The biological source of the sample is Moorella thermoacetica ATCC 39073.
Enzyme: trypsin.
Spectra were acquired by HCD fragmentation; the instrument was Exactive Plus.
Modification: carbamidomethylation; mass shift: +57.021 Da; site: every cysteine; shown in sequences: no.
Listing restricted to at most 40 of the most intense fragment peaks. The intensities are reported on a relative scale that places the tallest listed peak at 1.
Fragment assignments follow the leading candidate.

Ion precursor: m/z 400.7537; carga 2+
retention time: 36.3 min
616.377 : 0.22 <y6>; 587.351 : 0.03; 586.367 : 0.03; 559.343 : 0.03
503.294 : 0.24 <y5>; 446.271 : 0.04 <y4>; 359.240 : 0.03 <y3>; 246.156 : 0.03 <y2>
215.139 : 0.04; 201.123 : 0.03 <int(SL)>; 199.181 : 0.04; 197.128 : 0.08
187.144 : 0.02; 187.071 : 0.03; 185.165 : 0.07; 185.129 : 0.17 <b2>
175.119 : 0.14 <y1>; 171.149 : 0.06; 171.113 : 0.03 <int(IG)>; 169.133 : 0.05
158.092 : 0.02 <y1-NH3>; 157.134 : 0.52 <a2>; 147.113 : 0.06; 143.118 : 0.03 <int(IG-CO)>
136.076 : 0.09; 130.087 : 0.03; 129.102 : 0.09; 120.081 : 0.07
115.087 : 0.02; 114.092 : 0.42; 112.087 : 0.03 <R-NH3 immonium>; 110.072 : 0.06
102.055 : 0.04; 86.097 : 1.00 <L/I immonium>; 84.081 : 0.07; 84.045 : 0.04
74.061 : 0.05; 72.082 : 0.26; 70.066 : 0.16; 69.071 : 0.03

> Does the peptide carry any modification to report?
No, there is none to report.

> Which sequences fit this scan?
AIIGSLAR
Est. probability: 90%
Competing matches: LTGIGLAR (confidence 5%)
Different peptides fit this precursor.